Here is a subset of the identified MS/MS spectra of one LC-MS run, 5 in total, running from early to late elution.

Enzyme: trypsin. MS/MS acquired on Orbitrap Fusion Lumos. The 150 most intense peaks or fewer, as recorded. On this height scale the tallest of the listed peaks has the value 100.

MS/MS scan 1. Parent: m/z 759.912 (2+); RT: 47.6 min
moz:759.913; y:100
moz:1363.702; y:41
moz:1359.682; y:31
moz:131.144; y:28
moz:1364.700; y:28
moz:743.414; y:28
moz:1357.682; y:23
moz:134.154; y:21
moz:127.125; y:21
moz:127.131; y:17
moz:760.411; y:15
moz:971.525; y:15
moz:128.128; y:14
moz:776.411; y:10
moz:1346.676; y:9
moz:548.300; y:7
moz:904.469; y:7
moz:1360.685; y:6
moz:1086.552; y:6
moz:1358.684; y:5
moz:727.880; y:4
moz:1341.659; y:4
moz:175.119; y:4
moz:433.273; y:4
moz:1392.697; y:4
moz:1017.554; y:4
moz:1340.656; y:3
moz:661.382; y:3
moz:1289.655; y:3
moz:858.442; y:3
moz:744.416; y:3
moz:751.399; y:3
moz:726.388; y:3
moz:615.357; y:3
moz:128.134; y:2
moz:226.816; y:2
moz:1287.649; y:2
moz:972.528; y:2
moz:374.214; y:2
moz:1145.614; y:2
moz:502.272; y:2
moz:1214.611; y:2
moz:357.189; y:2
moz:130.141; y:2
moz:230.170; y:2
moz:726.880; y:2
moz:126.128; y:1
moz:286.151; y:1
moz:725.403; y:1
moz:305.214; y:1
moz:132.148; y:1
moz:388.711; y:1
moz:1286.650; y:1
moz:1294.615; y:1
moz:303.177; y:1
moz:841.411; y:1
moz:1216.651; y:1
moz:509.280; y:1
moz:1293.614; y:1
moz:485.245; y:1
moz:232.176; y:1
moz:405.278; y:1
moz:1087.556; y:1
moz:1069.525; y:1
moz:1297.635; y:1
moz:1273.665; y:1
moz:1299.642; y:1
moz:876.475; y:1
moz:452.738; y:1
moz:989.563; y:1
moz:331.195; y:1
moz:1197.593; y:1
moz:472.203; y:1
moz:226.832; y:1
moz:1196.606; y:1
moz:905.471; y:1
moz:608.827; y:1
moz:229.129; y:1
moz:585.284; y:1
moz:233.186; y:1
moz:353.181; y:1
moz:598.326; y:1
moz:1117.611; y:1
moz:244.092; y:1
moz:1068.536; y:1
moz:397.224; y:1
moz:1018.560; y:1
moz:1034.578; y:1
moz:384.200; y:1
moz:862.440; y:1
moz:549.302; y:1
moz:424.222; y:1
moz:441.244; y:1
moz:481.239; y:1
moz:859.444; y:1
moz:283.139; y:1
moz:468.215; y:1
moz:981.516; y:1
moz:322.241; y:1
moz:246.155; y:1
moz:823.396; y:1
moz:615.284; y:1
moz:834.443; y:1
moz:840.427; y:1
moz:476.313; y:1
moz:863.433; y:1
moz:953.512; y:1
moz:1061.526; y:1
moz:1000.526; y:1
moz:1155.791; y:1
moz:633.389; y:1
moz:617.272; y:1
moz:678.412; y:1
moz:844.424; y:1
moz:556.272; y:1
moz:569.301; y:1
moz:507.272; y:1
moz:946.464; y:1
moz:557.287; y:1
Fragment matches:
- 175.119: y1 +R
- 246.155: y2 +A
- 303.177: y3 +G
- 374.214: y4 +A
- 502.272: y5 +Q
- 615.357: y6 +L
- 743.414: y7 +Q
- 858.442: y8 +D
- 971.525: y9 +L
- 1086.552: y10 +D
- 433.273: b1 +[+304.2071]-Q
- 548.300: b2 +D
- 661.382: b3 +L
- 776.411: b4 +D
- 904.469: b5 +Q
- 1017.554: b6 +L
- 1145.614: b7 +Q
- 1216.651: b8 +A
- 1273.665: b9 +G
- 229.129: y2-NH3
- 286.151: y3-NH3
- 357.189: y4-NH3
- 485.245: y5-NH3
- 598.326: y6-NH3
- 726.388: y7-NH3
- 840.427: y8-H2O
- 841.411: y8-NH3
- 953.512: y9-H2O
- 1068.536: y10-H2O
- 1069.525: y10-NH3
- 1000.526: b6-NH3
- 405.278: a1
- 633.389: a3
- 876.475: a5
- 989.563: a6
- 1117.611: a7
- 751.399: prec-NH3 2+
- 759.913: prec 2+
- 244.092: internal DQ
- 441.244: internal QLQA
- 472.203: internal DLDQ
- 305.214: cleaved tag
- 126.128: reporter
- 127.125: reporter
- 127.131: reporter
- 128.128: reporter
- 128.134: reporter
- 130.141: reporter
- 131.144: reporter
- 132.148: reporter
- 134.154: reporter
- 549.302: b2 isotope
- 744.416: y7 isotope
- 760.411: prec 2+ isotope
- 859.444: y8 isotope
- 905.471: b5 isotope
- 972.528: y9 isotope
- 1018.560: b6 isotope
- 1087.556: y10 isotope
Ranked matches:
1. [+304.2071]-QDLDQLQAGAR (confident)

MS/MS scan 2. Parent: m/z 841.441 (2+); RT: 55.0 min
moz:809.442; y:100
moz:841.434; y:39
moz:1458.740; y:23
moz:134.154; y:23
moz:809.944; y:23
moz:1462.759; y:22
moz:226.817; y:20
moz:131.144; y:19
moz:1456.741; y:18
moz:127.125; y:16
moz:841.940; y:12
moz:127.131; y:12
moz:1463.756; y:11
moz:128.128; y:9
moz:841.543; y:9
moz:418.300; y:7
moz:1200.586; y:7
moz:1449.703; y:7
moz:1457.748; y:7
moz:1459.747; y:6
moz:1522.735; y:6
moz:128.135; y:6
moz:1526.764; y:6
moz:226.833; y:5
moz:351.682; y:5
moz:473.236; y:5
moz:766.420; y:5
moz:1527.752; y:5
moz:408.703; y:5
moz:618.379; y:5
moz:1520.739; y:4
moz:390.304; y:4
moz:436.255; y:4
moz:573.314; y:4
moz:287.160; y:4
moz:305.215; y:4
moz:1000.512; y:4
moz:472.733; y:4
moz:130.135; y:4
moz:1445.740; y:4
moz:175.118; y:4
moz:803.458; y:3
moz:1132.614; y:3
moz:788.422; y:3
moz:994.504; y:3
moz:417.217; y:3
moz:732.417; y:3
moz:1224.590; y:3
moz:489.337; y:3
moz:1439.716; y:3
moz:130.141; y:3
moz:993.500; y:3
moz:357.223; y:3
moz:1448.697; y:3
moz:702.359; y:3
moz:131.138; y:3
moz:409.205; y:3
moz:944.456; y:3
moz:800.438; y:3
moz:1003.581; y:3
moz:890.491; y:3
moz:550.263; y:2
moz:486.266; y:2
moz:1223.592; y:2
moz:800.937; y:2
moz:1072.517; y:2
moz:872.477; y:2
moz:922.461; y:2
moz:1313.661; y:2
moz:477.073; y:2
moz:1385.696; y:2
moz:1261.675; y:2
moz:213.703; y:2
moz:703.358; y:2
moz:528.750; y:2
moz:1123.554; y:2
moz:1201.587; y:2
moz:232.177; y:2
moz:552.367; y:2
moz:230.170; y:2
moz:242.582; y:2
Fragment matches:
- 175.118: y1 +R
- 550.263: y4 +EM[+15.9949]V
- 418.300: b1 +[+304.2071]-L
- 489.337: b2 +A
- 618.379: b3 +E
- 732.417: b4 +N
- 803.458: b5 +A
- 890.491: b6 +S
- 1003.581: b7 +L
- 1132.614: b8 +E
- 1261.675: b9 +E
- 357.223: y3-CH4SO
- 486.266: y4-CH4SO
- 1000.512: y9-CH4SO
- 1200.586: y11-CH4SO
- 872.477: b6-H2O
- 390.304: a1
- 809.442: prec-CH4SO 2+
- 305.215: cleaved tag
- 127.125: reporter
- 127.131: reporter
- 128.128: reporter
- 128.135: reporter
- 130.135: reporter
- 130.141: reporter
- 131.138: reporter
- 131.144: reporter
- 134.154: reporter
- 809.944: prec-CH4SO 2+ isotope
- 1201.587: y11-CH4SO isotope
Ranked matches:
1. [+304.2071]-LAENASLEEM[+15.9949]VR (fairly confident)
Another precursor seems to contribute: [+304.2071]-MHENQQPQTEAFELSAAER (3+, m/z 840.74): b2 573.314, b3 702.359, y8 922.461, b5 944.456, y9 993.500, b6 1072.517, y11 1223.592, y13 1448.697

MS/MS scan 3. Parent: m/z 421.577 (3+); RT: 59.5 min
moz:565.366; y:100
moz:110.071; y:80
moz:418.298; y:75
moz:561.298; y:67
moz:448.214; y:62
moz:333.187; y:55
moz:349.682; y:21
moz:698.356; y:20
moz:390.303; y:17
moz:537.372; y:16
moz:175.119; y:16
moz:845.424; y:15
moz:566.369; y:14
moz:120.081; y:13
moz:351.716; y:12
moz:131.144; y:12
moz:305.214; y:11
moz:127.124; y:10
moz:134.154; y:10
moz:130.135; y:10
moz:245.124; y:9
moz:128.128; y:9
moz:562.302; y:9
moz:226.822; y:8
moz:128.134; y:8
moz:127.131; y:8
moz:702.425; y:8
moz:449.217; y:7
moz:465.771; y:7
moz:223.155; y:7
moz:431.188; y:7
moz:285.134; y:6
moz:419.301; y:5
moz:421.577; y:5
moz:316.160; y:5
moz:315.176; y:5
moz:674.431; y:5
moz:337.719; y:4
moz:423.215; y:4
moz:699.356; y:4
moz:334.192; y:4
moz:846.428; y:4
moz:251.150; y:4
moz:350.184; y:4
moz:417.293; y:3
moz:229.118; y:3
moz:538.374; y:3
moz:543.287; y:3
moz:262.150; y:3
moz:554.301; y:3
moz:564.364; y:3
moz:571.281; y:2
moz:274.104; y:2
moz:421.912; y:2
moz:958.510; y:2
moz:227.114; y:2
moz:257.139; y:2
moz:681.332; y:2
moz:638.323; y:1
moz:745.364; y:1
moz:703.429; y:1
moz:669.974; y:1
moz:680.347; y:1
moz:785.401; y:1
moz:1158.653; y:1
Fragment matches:
- 175.119: y1 +R
- 262.150: y2 +S
- 333.187: y3 +A
- 448.214: y4 +D
- 561.298: y5 +I
- 698.356: y6 +H
- 349.682: y6 2+
- 845.424: y7 +F
- 423.215: y7 2+
- 418.298: b1 +[+304.2071]-L
- 565.366: b2 +F
- 702.425: b3 +H
- 351.716: b3 2+
- 465.771: b5 2+ +ID
- 245.124: y2-NH3
- 315.176: y3-H2O
- 316.160: y3-NH3
- 431.188: y4-NH3
- 543.287: y5-H2O
- 680.347: y6-H2O
- 681.332: y6-NH3
- 390.303: a1
- 537.372: a2
- 674.431: a3
- 421.577: prec 3+
- 223.155: internal HI-CO
- 229.118: internal ID
- 251.150: internal HI
- 257.139: internal FH-CO
- 274.104: internal DAS
- 285.134: internal FH
- 110.071: immonium H
- 120.081: immonium F
- 305.214: cleaved tag
- 127.124: reporter
- 127.131: reporter
- 128.128: reporter
- 128.134: reporter
- 130.135: reporter
- 131.144: reporter
- 134.154: reporter
- 334.192: y3 isotope
- 350.184: y6 2+ isotope
- 419.301: b1 isotope
- 421.912: prec 3+ isotope
- 449.217: y4 isotope
- 538.374: a2 isotope
- 562.302: y5 isotope
- 566.369: b2 isotope
- 699.356: y6 isotope
- 703.429: b3 isotope
- 846.428: y7 isotope
Ranked matches:
1. [+304.2071]-LFHIDASR (confident)

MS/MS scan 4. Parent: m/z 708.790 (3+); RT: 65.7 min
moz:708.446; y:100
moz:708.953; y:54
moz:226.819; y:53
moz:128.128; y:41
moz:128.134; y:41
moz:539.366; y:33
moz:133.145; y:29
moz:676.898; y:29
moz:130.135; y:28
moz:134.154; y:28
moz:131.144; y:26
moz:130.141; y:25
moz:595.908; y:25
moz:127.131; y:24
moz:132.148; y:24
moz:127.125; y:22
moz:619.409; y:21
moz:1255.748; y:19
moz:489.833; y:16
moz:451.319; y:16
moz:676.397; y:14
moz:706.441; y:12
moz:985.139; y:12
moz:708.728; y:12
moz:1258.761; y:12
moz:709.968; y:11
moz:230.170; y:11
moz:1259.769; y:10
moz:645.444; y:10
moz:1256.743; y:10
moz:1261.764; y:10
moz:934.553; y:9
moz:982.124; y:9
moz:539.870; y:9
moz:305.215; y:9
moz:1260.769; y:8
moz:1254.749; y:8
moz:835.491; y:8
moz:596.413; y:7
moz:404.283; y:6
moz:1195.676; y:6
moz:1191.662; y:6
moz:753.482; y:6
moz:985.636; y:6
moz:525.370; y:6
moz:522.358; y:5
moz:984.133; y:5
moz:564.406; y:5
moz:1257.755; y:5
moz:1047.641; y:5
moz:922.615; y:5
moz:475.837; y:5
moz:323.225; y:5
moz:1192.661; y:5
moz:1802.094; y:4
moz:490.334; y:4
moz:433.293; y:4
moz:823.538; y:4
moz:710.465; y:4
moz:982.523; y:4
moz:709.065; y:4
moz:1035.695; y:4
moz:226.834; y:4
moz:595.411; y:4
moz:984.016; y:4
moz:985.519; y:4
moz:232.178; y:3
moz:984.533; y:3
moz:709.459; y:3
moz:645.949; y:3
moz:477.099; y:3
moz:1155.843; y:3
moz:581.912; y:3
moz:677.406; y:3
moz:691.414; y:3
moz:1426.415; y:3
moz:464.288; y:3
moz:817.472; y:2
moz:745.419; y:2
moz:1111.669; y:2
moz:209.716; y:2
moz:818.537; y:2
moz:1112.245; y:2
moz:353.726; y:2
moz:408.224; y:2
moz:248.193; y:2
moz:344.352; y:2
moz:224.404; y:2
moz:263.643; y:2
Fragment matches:
- 451.319: y1 +K[+304.2071]
- 522.358: y2 +A
- 619.409: y3 +P
- 706.441: y4 +S
- 353.726: y4 2+
- 835.491: y5 +E
- 934.553: y6 +V
- 1047.641: y7 +I
- 433.293: b3 2+ +[+304.2071]-GK[+304.2071]A
- 489.833: b4 2+ +L
- 539.366: b5 2+ +V
- 595.908: b6 2+ +I
- 645.444: b7 2+ +V
- 753.482: b9 2+ +ES
- 817.472: y5-H2O
- 305.215: cleaved tag
- 127.125: reporter
- 127.131: reporter
- 128.128: reporter
- 128.134: reporter
- 130.135: reporter
- 130.141: reporter
- 131.144: reporter
- 132.148: reporter
- 133.145: reporter
- 134.154: reporter
- 490.334: b4 2+ isotope
- 539.870: b5 2+ isotope
- 596.413: b6 2+ isotope
- 645.949: b7 2+ isotope
Ranked matches:
1. [+304.2071]-GK[+304.2071]ALVIVESPAK[+304.2071] (confident)

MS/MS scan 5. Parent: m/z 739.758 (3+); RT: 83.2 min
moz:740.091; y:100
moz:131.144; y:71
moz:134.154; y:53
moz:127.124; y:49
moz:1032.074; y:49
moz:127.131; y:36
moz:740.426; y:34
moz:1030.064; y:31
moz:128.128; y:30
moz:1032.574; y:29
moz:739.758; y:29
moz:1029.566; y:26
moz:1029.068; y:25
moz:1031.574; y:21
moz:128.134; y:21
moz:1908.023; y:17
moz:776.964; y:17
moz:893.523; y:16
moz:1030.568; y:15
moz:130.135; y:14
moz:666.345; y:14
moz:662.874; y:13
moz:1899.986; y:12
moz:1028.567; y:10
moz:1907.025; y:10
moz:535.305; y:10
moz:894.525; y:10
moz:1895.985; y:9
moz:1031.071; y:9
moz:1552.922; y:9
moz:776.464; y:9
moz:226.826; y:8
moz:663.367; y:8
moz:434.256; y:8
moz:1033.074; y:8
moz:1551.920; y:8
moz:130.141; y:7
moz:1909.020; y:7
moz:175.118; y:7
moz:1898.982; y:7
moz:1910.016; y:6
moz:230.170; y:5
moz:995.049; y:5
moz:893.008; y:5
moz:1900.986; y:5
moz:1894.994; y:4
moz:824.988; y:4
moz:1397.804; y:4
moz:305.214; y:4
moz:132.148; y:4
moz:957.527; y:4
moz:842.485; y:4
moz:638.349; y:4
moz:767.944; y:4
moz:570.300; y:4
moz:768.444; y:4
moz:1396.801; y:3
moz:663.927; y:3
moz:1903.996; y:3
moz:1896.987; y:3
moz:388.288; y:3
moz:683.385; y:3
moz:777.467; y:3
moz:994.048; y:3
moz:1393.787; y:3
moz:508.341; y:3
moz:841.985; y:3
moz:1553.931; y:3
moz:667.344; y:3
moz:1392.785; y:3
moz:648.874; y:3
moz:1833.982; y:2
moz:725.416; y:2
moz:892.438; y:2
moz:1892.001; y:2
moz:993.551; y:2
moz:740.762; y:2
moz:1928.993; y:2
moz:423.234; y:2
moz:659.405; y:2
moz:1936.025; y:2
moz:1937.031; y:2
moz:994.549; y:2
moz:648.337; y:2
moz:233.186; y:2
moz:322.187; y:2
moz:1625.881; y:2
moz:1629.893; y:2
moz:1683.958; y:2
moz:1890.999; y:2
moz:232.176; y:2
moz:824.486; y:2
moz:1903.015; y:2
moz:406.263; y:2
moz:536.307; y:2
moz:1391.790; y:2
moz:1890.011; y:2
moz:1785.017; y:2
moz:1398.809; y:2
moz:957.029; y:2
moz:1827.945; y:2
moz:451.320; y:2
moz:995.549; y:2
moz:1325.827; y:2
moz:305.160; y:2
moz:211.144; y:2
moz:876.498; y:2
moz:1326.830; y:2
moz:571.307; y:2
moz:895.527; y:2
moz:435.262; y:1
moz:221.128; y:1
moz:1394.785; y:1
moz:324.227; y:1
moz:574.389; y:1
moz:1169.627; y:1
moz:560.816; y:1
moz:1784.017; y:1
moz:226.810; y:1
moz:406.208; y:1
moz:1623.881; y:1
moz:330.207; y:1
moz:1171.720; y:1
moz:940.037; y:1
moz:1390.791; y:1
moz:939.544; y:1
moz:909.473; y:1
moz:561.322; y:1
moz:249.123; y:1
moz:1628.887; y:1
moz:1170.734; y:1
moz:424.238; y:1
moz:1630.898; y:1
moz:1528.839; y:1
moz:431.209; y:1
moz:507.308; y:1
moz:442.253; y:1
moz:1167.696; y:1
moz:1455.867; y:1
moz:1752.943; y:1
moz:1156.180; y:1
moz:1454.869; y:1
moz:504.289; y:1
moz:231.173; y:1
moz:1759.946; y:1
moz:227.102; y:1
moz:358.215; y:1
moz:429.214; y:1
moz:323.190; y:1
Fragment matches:
- 175.118: y1 +R
- 322.187: y2 +F
- 423.234: y3 +T
- 570.300: y4 +F
- 683.385: y5 +L
- 893.523: y7 +PL
- 1325.827: y8 +K[+304.2071]
- 1454.869: y9 +E
- 1551.920: y10 +P
- 776.464: y10 2+
- 841.985: y11 2+ +M
- 1784.017: y12 +T
- 434.256: b1 +[+304.2071]-E
- 535.305: b2 +T
- 666.345: b3 +M
- 892.438: b5 +PE
- 662.874: b6 2+ +K[+304.2071]
- 767.944: b8 2+ +PL
- 824.486: b9 2+ +L
- 305.160: y2-NH3
- 406.208: y3-NH3
- 876.498: y7-NH3
- 648.337: b3-H2O
- 939.544: b11-H2O 2+
- 406.263: a1
- 507.308: a2
- 638.349: a3
- 739.758: prec 3+
- 324.227: internal PLL
- 659.405: internal PEK[+304.2071]
- 305.214: cleaved tag
- 127.124: reporter
- 127.131: reporter
- 128.128: reporter
- 128.134: reporter
- 130.135: reporter
- 130.141: reporter
- 131.144: reporter
- 132.148: reporter
- 134.154: reporter
- 323.190: y2 isotope
- 424.238: y3 isotope
- 435.262: b1 isotope
- 536.307: b2 isotope
- 571.307: y4 isotope
- 667.344: b3 isotope
- 768.444: b8 2+ isotope
- 842.485: y11 2+ isotope
- 894.525: y7 isotope
- 895.527: y7 2nd isotope
- 1326.830: y8 isotope
- 1455.867: y9 isotope
- 1552.922: y10 isotope
- 1553.931: y10 2nd isotope
- 1785.017: y12 isotope
Ranked matches:
1. [+304.2071]-ETMPEK[+304.2071]PLLFTFR (confident)